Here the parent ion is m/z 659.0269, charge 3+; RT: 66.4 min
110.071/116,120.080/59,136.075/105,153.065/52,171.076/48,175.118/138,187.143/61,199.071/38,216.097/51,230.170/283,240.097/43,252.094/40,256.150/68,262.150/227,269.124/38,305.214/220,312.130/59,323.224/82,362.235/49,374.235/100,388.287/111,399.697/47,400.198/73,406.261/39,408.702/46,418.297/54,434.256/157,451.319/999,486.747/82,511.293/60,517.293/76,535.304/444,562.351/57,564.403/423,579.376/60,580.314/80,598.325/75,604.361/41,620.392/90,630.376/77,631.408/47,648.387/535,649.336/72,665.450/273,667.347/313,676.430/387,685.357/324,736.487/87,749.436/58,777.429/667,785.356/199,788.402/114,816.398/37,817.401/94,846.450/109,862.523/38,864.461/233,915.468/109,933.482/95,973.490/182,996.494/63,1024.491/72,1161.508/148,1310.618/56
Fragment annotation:
451.319 → y1 +K[+304.2071]
564.403 → y2 +L
665.450 → y3 +T
736.487 → y4 +A
434.256 → b1 +[+304.2071]-E
535.304 → b2 +T
648.387 → b3 +L
777.429 → b4 +E
864.461 → b5 +S
1024.491 → b6 +C[+57.0215]
1310.618 → b9 +TNA
517.293 → b2-H2O
630.376 → b3-H2O
846.450 → b5-H2O
406.261 → a1
620.392 → a3
749.436 → a4
996.494 → a6
216.097 → int TN
305.214 → intact tag
Peptide candidates:
- [+304.2071]-ETLESC[+57.0215]TNATLK[+304.2071] 99%
Monoisotopic mass: 1974.0589 Da | Matched intensity: 51% | Cleavages seen: 10 of 11 | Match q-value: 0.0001 | Protein match: Cationic amino acid transporter 2 (Slc7a2, P18581) | Location: 449-460 | Taxon: Mus musculus | Stretches of unproven order: T7-N8

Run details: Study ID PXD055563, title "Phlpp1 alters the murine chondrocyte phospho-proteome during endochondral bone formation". The material is from Mus musculus. Sample conditions: material: chondrocytes; extract: total protein (unenriched); fraction: 11. Proteolysis: trypsin. Note that the instrument was Orbitrap Fusion Lumos.